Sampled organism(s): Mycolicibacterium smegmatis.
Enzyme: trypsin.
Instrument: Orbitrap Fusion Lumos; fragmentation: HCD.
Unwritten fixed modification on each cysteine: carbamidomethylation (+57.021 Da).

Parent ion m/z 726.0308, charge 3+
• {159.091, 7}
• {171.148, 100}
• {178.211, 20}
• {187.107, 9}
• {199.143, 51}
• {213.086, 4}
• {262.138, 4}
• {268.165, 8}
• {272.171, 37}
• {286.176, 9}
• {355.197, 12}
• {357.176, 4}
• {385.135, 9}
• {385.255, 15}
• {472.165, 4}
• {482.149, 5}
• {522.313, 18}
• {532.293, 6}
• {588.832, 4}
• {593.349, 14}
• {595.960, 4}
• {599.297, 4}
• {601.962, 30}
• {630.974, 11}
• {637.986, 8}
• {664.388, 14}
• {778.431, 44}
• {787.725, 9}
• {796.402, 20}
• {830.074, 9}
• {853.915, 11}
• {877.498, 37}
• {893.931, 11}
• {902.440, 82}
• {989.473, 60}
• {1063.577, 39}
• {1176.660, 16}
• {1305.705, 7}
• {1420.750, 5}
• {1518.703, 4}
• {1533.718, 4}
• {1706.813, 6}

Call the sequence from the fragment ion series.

The precursor at m/z 726.0308, charge 3+, has a neutral mass of 2175.071 Da.

From a start of water plus a proton (19.018), the y ions read from the C-terminal end:
y2 272.171: +253.153 = possibly P + R (order not shown)
y3 385.255: +113.084 = L/I
y4 522.313: +137.058 = H
y5 593.349: +71.036 = A
y6 664.388: +71.039 = A
y7 778.431: +114.043 = N
y8 877.498: +99.067 = V
y9 1063.577: +186.079 = W
y10 1176.660: +113.083 = L/I
y11 1305.705: +129.045 = E
y(n) 1706.813: +401.108 = an open gap
The last y ion falls 469.26 short of MH+, which corresponds to an open gap

From the N-terminus, the b series, with one proton (1.007) as its origin:
b2 199.143: +198.136 = a mass that would fit V + V
b3 286.176: +87.033 = S

Between the cleavages of b 286.176 and y 1706.813, by the precursor mass: 184.10 = possibly P + S (order not shown)

Sequence with mass gaps: [gap 198.136]S[gap 184.10][gap 401.108]ELWVNAAHL[gap 253.153]. Each L may be isoleucine.

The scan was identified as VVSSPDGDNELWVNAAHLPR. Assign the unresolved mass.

198.136 = VV (calculated 198.137)
184.10 = SP (calculated 184.085)
401.108 = DGDN (calculated 401.118)
253.153 = PR (calculated 253.154)
Calculated mass 2175.071 Da; observed 2175.071 Da.

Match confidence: near certain
Peaks accounted for: 159.091 [imm W]; 171.148 [a2+]; 187.107 [internal VS]; 199.143 [b2+]; 213.086 [internal PD]; 268.165 [b3-H2O+]; 272.171 [y2+]; 286.176 [b3+]; 355.197 [b4-H2O+]; 357.176 [internal NEL]; 385.135 [internal PDGD]; 385.255 [y3+]; 522.313 [y4+]; 532.293 [y9++]; 588.832 [y10++]; 593.349 [y5+]; 630.974 [y17+++]; 664.388 [y6+]; 778.431 [y7+]; 796.402 [y14++]; 853.915 [y15++]; 877.498 [y8+]; 893.931 [y16-NH3++]; 902.440 [y16++]; 989.473 [y18++]; 1063.577 [y9+]; 1176.660 [y10+]; 1305.705 [y11+]; 1706.813 [y15+]